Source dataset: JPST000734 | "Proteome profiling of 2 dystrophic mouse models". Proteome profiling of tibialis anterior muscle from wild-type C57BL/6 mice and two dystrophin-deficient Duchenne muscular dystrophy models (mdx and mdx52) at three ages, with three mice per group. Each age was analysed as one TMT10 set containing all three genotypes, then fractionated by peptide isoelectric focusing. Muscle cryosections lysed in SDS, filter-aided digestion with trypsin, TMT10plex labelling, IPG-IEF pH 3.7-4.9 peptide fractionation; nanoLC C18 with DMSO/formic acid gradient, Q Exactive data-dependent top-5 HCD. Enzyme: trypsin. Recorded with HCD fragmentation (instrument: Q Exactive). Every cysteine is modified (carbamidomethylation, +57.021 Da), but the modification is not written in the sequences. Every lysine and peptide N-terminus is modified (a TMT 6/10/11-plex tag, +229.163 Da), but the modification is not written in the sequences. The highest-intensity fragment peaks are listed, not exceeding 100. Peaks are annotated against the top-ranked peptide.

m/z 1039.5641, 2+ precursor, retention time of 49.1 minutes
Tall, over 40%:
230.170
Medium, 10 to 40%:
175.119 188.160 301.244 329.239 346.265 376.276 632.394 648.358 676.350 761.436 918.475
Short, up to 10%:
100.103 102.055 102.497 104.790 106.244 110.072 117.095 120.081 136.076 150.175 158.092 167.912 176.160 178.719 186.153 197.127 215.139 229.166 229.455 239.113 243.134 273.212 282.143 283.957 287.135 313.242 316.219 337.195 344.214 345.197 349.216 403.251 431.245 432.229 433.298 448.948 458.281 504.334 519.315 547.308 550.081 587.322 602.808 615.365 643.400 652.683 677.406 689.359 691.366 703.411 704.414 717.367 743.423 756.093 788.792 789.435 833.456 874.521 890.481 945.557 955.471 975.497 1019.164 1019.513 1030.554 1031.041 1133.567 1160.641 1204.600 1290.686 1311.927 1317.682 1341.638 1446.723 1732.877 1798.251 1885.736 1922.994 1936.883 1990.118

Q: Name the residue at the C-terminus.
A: The residue is lysine (K).

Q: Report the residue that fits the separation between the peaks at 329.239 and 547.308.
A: The gap is 218.069, which matches tryptophan (W) with dioxidation, residue mass 218.069.

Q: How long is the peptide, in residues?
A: The peptide is 13 residues long.

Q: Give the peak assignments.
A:
* 102.06 = E immonium
* 215.14 = int(EL-28)
* 230.17 = tag ion
* 243.13 = int(EL)
* 287.14 = int(TNA)
* 301.24 = a1
* 329.24 = b1
* 376.28 = y1
* 504.33 = y2
* 519.32 = a2
* 547.31 = b2
* 615.37 = y3-17
* 632.39 = y3
* 648.36 = a3
* 676.35 = b3
* 743.42 = y4-18
* 761.44 = y4
* 789.44 = b4
* 874.52 = y5
* 890.48 = a5
* 918.48 = b5
* 945.56 = y6
* 1030.55 = prec-18^2+
* 1031.04 = prec-17^2+
* 1133.57 = b7
* 1160.64 = y8
* 1204.60 = b8
* 1317.68 = b9
* 1446.72 = b10

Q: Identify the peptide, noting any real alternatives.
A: {"VW[Dioxidation]ELETNALEQQK": 0.90}

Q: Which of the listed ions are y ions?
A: y1, y2, y3, y4, y5, y6 and y8.

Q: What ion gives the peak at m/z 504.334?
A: m/z 504.334 is due to y2, that is, the last 2 residues (QK), charge 1+.

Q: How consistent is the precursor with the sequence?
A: +1.9 ppm, based on a calculated m/z of 1039.5621.